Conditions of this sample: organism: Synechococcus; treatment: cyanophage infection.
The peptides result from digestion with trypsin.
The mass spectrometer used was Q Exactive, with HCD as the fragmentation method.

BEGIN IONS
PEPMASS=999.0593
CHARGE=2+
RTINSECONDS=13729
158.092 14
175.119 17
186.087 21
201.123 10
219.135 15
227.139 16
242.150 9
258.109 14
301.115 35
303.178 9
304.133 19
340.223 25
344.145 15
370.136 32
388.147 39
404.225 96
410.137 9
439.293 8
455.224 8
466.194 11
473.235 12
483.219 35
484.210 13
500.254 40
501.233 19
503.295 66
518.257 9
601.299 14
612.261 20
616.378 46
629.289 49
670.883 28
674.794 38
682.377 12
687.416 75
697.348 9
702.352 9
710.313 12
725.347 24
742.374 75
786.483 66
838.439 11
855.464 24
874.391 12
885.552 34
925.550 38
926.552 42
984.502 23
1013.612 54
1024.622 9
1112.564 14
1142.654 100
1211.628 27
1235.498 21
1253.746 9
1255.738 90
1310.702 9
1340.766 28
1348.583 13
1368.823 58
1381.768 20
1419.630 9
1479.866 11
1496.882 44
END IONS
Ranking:
1. [+57.0215]-GADSLQLLEQVVALVTQR [0.20]
2. GAD[+57.0215]SLQLLEQVVALVTQR [0.10]
Positional isomers that this scan does not fully resolve.
Neutral mass: 1996.104 Da
Fragment matches (top candidate):
- 175.119: y1
- 303.178: y2
- 404.225: y3
- 503.295: y4
- 616.378: y5
- 687.416: y6
- 786.483: y7
- 885.552: y8
- 1013.612: y9
- 1142.654: y10
- 1255.738: y11
- 1368.823: y12
- 1496.882: y13
- 186.087: b2
- 301.115: b3
- 388.147: b4
- 501.233: b5
- 629.289: b6
- 742.374: b7
- 855.464: b8
- 984.502: b9
- 1112.564: b10
- 1211.628: b11
- 1310.702: b12
- 1479.866: y13-NH3
- 370.136: b4-H2O
- 483.219: b5-H2O
- 612.261: b6-NH3
- 725.347: b7-NH3
- 838.439: b8-NH3
- 158.092: a2
- 473.235: a5
- 601.299: a6
- 201.123: internal SL
- 242.150: internal LQ
- 258.109: internal EQ